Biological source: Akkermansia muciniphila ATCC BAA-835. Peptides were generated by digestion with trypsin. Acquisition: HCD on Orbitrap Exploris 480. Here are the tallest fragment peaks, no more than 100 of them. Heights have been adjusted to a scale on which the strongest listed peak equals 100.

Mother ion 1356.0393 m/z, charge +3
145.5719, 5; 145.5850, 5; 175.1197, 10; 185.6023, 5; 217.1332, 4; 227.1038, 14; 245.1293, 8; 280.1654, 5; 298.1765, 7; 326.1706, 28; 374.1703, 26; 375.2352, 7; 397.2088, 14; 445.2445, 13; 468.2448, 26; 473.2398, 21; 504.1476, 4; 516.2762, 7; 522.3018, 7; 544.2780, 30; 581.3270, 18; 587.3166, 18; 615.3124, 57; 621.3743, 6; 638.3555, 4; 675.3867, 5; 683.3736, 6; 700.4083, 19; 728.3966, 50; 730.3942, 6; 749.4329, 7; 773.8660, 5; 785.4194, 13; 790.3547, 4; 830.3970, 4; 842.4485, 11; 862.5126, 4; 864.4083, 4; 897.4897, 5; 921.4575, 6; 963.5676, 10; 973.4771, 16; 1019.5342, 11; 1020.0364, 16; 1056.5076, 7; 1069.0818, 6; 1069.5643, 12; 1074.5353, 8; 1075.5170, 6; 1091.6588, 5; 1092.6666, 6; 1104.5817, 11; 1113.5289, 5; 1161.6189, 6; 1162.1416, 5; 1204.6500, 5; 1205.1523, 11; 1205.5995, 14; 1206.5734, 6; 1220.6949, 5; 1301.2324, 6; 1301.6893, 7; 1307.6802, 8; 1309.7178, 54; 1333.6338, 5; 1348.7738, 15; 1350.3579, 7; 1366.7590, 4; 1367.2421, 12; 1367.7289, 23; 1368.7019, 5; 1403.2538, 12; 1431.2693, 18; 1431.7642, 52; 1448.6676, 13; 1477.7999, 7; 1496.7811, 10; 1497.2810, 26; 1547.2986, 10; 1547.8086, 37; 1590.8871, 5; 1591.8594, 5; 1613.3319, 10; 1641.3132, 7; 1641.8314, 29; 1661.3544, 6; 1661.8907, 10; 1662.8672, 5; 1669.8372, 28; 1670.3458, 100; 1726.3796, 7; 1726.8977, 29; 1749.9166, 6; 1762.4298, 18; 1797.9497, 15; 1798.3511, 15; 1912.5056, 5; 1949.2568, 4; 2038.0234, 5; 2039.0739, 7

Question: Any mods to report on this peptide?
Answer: No modification to report.

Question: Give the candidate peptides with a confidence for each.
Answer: FPEVAAIGGMTMGADPISLAVGMTSALEGAEKTLQVFTVR, good

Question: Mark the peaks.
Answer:
  175.1197 y1
  217.1332 a2
  227.1038 internal PE
  245.1293 b2
  280.1654 internal PIS-H2O
  298.1765 internal PIS
  326.1706 internal PEV
  374.1703 b3
  375.2352 y3
  397.2088 internal PEVA
  445.2445 a4
  468.2448 internal PEVAA
  473.2398 b4
  522.3018 y4
  544.2780 b5
  581.3270 internal PEVAAI
  587.3166 a6
  615.3124 b6
  621.3743 y5
  700.4083 a7
  728.3966 b7
  730.3942 y13-H2O^2
  749.4329 y6
  785.4194 b8
  842.4485 b9
  862.5126 y7
  963.5676 y8
  973.4771 b10
  1019.5342 y19^2
  1020.0364 y19^2+i
  1056.5076 b11-H2O
  1069.0818 y20^2
  1074.5353 b11
  1091.6588 y9
  1092.6666 y9+i
  1104.5817 y21^2
  1204.6500 y23^2
  1205.1523 y23^2+i
  1220.6949 y10
  1309.7178 y25^2
  1333.6338 b14
  1348.7738 y12
  1350.3579 precursor-NH3^3
  1367.2421 y26^2
  1431.2693 y28^2
  1431.7642 y28^2+i
  1448.6676 b15
  1477.7999 y13
  1496.7811 y29^2
  1497.2810 y29^2+i
  1547.2986 y30^2
  1590.8871 y14
  1641.3132 y32^2
  1661.3544 y33-NH3^2
  1661.8907 y15
  1669.8372 y33^2
  1670.3458 y33^2+i
  1726.3796 y34^2

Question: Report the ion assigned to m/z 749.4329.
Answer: Peak at m/z 749.4329, assigned y6: the last 6 residues (QVFTVR), charge 1+.